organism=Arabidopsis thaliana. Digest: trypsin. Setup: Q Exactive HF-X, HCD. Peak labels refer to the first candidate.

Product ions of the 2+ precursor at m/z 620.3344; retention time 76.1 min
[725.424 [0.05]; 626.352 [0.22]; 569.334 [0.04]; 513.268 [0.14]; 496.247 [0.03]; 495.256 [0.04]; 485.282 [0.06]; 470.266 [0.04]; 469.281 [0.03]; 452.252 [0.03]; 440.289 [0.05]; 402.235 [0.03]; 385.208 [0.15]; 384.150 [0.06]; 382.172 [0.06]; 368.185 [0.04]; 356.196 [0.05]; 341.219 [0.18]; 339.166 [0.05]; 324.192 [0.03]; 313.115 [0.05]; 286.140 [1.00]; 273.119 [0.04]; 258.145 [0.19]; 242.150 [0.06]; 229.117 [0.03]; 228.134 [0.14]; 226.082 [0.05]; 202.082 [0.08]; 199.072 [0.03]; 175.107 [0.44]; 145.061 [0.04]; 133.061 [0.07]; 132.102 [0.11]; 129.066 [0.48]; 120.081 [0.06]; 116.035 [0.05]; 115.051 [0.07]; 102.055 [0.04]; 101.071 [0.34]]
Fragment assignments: -
Best hit: no peptide assigned
Neutral mass: 1238.654 Da